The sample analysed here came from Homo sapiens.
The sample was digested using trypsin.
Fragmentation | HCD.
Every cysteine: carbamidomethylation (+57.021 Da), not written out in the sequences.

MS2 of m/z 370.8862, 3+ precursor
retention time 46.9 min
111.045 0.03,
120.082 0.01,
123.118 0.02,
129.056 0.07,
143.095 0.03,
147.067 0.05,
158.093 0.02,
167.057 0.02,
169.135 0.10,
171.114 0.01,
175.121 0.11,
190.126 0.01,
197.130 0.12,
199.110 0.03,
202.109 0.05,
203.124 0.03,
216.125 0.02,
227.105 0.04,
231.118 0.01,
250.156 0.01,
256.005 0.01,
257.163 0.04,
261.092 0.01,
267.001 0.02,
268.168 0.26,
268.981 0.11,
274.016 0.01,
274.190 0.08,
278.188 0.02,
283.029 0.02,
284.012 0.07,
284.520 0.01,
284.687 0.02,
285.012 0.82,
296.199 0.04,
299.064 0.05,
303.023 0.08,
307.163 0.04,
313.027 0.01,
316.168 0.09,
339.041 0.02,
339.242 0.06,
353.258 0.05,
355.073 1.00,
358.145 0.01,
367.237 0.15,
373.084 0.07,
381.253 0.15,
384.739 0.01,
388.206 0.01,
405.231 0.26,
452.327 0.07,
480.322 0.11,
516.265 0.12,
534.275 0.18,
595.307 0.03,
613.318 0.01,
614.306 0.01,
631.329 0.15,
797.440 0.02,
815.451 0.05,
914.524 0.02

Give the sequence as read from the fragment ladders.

The precursor at m/z 370.8862 with charge 3+ has a neutral mass of 1109.637 Da.

Starting from water plus a proton (19.018), the y series reads from the C-terminus:
y1 175.121: +156.103 = R
y2 274.190: +99.069 = V
y3 405.231: +131.041 = M
y4 534.275: +129.044 = E
y5 631.329: +97.054 = P
y7 815.451: +184.122 = a gap (could be A + L/I, in either order)
y8 914.524: +99.073 = V
Spacing between the final y ion and MH+: 196.12 = a gap (could be P + V, in either order)

b ions in order from the N-terminus, measured from a proton (1.007):
b2 197.130: +196.123 = a gap (could be P + V, in either order)
b3 296.199: +99.069 = V
b4 367.237: +71.038 = A
b5 480.322: +113.085 = L/I

Reading, N- to C-terminus: [gap 196.123]VALPEMVR (unresolved stretches are given as masses). I and L are not distinguished.

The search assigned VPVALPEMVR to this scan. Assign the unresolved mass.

The gap of 196.123 is VP, calculated 196.121.
The whole peptide comes to 1109.627 Da, against 1109.637 measured.

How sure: secure
Fragment ions:
- y1-NH3, 158.09
- a2, 169.14
- y1, 175.12
- b2, 197.13
- y2-NH3, 257.16
- internal-PVA, 268.17
- y2, 274.19
- b3-H2O, 278.19
- b3, 296.20
- y5-H2O^2+, 307.16
- y5^2+, 316.17
- a4, 339.24
- internal-PEM, 358.15
- b4, 367.24
- internal-PVAL, 381.25
- y3-NH3, 388.21
- y3, 405.23
- a5, 452.33
- b5, 480.32
- y4-H2O, 516.27
- y4, 534.28
- y5-H2O, 613.32
- y5-NH3, 614.31
- y5, 631.33
- y7-H2O, 797.44
- y7, 815.45
- y8, 914.52